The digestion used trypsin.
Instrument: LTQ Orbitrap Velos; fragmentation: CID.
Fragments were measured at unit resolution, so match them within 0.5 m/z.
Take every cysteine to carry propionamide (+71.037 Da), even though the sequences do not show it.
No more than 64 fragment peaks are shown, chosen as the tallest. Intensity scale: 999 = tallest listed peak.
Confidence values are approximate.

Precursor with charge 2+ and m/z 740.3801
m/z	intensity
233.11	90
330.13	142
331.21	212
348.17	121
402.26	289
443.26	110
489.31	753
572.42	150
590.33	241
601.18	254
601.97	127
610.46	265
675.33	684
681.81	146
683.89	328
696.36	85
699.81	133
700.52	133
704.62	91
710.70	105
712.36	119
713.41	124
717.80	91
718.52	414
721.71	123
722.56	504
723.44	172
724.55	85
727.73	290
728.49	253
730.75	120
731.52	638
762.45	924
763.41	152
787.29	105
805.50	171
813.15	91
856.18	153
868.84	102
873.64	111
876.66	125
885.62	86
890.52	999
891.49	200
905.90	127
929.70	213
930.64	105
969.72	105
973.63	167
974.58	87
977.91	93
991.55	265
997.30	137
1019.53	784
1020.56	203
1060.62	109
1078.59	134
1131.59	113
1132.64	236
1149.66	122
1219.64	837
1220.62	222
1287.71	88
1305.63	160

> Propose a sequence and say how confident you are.
1. IFSLEQSWSAGVR (confidence 0.99)

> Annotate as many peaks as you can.
  331.21 y3
  402.26 y4
  489.31 y5
  675.33 y6
  762.45 y7
  890.52 y8
  1019.53 y9
  1132.64 y10
  1219.64 y11
  610.46 y11++
  683.89 y12++
  348.17 b3
  590.33 b5
  718.52 b6
  805.50 b7
  991.55 b8
  1078.59 b9
  1149.66 b10
  1305.63 b12
  330.13 b3-H2O
  443.26 b4-H2O
  572.42 b5-H2O
  1060.62 b9-H2O
  1131.59 b10-H2O
  1287.71 b12-H2O
  233.11 a2
  731.52 parent-H2O++
  763.41 y7 iso1
  891.49 y8 iso1
  1020.56 y9 iso1
  1220.62 y11 iso1